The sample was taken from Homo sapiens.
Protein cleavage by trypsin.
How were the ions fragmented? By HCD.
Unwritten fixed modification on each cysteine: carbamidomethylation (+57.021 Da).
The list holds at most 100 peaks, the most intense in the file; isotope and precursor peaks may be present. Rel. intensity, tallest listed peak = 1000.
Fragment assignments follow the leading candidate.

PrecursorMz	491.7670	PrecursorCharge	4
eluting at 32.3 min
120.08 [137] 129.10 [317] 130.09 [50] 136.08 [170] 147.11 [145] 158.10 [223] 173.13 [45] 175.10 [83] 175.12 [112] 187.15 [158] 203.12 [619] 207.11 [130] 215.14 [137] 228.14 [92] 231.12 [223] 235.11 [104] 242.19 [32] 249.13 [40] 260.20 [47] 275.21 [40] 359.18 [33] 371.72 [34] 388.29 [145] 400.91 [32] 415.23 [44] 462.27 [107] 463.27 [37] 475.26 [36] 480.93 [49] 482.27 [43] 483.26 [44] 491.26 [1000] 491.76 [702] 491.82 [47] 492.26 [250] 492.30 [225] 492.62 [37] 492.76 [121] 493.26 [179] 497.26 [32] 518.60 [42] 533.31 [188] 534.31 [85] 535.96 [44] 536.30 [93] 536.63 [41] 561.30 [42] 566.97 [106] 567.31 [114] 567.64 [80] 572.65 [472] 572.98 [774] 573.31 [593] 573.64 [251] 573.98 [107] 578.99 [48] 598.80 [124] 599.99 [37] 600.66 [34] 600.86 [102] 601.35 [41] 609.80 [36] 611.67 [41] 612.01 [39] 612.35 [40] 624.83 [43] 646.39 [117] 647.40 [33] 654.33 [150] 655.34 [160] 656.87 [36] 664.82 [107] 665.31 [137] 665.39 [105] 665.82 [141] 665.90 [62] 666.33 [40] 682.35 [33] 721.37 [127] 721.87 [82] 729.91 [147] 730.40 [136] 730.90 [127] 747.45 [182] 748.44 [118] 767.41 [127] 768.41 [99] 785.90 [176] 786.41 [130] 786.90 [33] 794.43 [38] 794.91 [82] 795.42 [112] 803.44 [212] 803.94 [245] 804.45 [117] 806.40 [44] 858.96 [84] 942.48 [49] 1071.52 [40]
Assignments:
- 147.11: y1
- 275.21: y2
- 388.29: y3
- 600.86: y10++
- 400.91: y10+++
- 665.39: y11++
- 729.91: y12++
- 803.44: y13++
- 535.96: y13+++
- 611.67: y15+++
- 231.12: b2
- 359.18: b3
- 129.10: y1-H2O
- 130.09: y1-NH3
- 656.87: y11-NH3++
- 721.37: y12-NH3++
- 794.43: y13-H2O++
- 794.91: y13-NH3++
- 858.96: y14-NH3++
- 665.82: b11-H2O++
- 203.12: a2
- 120.08: imm(F)
- 612.01: y15+++ iso1
- 612.35: y15+++ iso2
- 721.87: y12-NH3++ iso1
- 795.42: y13-NH3++ iso1
- 803.94: y13++ iso1
- 804.45: y13++ iso2
Rank 1: MVQFEENGRKEIDIKK
Conf.: 0.99
Modified residues: none
Formula: C85H142N24O27S
Mass error: +9.8 ppm
Matched intensity: 26%
Backbone bonds with an ion: 9 of 15
Taxon: Homo sapiens
Order taken from the database: N7-D13